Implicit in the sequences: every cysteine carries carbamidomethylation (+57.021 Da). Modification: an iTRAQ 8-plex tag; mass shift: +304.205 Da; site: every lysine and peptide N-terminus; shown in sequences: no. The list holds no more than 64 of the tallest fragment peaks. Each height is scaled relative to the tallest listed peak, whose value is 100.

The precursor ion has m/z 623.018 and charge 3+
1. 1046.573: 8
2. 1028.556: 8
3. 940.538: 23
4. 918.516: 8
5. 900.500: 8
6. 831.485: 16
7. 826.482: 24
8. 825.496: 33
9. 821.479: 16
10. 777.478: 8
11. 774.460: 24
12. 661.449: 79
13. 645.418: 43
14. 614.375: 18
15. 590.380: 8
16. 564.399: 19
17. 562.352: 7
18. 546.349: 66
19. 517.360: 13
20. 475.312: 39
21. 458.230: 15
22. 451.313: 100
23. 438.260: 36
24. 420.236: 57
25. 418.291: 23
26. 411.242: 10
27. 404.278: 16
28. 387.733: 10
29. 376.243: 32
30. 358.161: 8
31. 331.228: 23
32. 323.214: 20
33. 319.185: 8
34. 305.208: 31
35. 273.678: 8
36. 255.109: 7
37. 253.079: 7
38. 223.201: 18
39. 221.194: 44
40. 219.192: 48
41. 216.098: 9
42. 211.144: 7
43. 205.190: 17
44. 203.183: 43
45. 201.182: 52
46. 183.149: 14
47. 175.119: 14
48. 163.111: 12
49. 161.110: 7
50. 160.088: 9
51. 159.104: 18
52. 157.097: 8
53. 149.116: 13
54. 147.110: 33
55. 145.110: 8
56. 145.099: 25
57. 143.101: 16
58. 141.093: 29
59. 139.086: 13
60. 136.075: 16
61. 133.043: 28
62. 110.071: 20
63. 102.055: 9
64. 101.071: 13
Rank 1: AVAVEGSQCPLK
Match probability: 99%
Calculated monoisotopic mass: 1866.0494 Da; Intensity explained: 41%; Cleavage: one end was not made by the enzyme
Marked peaks:
1. 1046.573: 8 = b8
2. 1028.556: 8 = b8-18
3. 940.538: 23 = unassigned
4. 918.516: 8 = b7
5. 900.500: 8 = b7-18
6. 831.485: 16 = b6
7. 826.482: 24 = unassigned
8. 825.496: 33 = unassigned
9. 821.479: 16 = y4
10. 777.478: 8 = unassigned
11. 774.460: 24 = b5
12. 661.449: 79 = y3
13. 645.418: 43 = b4
14. 614.375: 18 = unassigned
15. 590.380: 8 = unassigned
16. 564.399: 19 = y2
17. 562.352: 7 = unassigned
18. 546.349: 66 = b3
19. 517.360: 13 = unassigned
20. 475.312: 39 = b2
21. 458.230: 15 = unassigned
22. 451.313: 100 = y1
23. 438.260: 36 = unassigned
24. 420.236: 57 = unassigned
25. 418.291: 23 = unassigned
26. 411.242: 10 = y4^2+
27. 404.278: 16 = unassigned
28. 387.733: 10 = unassigned
29. 376.243: 32 = b1
30. 358.161: 8 = unassigned
31. 331.228: 23 = y3^2+
32. 323.214: 20 = unassigned
33. 319.185: 8 = unassigned
34. 305.208: 31 = intact tag
35. 273.678: 8 = unassigned
36. 255.109: 7 = unassigned
37. 253.079: 7 = unassigned
38. 223.201: 18 = unassigned
39. 221.194: 44 = unassigned
40. 219.192: 48 = unassigned
41. 216.098: 9 = unassigned
42. 211.144: 7 = unassigned
43. 205.190: 17 = unassigned
44. 203.183: 43 = unassigned
45. 201.182: 52 = unassigned
46. 183.149: 14 = unassigned
47. 175.119: 14 = unassigned
48. 163.111: 12 = unassigned
49. 161.110: 7 = unassigned
50. 160.088: 9 = unassigned
51. 159.104: 18 = unassigned
52. 157.097: 8 = unassigned
53. 149.116: 13 = unassigned
54. 147.110: 33 = unassigned
55. 145.110: 8 = unassigned
56. 145.099: 25 = unassigned
57. 143.101: 16 = unassigned
58. 141.093: 29 = unassigned
59. 139.086: 13 = unassigned
60. 136.075: 16 = unassigned
61. 133.043: 28 = immonium C(cam)
62. 110.071: 20 = unassigned
63. 102.055: 9 = immonium E
64. 101.071: 13 = immonium Q

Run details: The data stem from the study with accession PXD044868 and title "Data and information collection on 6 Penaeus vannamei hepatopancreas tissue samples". Sample origin: Penaeus vannamei. Recorded for this sample: material: hepatopancreas; treatment: white spot syndrome virus infection; time: 12 h post infection. Proteins were proteolysed with trypsin. Which instrument? Q Exactive HF.